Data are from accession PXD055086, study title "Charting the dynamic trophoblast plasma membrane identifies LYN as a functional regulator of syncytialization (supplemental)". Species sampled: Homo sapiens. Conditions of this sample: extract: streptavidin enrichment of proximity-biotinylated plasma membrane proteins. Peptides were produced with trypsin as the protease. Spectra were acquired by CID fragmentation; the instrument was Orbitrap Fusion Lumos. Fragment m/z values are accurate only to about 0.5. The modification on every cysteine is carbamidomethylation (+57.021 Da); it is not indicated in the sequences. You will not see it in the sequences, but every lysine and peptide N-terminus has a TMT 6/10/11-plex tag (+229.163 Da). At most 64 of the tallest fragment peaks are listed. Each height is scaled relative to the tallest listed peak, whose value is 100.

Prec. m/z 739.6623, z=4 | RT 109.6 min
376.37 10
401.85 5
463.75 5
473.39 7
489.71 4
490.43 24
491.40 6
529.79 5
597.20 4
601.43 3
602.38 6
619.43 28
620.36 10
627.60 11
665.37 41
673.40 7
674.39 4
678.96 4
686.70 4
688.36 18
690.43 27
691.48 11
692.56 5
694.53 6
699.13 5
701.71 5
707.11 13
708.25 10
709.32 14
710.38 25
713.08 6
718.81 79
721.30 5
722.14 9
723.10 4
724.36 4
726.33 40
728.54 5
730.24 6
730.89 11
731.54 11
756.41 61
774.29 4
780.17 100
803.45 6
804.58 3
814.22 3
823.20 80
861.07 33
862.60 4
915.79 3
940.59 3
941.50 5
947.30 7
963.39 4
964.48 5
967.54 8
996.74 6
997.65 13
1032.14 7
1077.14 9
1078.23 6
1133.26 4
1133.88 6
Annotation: y1 (376.37) | y2 (490.43) | y2 isotope (491.40) | y3-H2O (601.43) | y3-NH3 (602.38) | y3 (619.43) | b10(3+) (627.60) | b11(3+) (665.37) | y4-NH3 (673.40) | y4-NH3 isotope (674.39) | b2 (686.70) | y4 (690.43) | y4 isotope (691.48) | b12(3+) (718.81) | b13(3+) (756.41) | b14(3+) (780.17) | y5 (803.45) | y5 isotope (804.58) | b15(3+) (823.20) | b16(3+) (861.07) | b10(2+) (940.59) | b12(2+) (1077.14) | b13(2+) (1133.88)
Top hit: KVDKNDEAEYICIAENK
Confidence: near certain
Other possibilities: nothing close
Theoretical neutral mass: 2954.6194 Da; Error: +0.2 ppm; Matched intensity: 64%; Cleavages seen: 8 of 16; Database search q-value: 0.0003; Observed mass: 2954.620 Da; Order not shown by the fragments: K1-V2, D3-Y10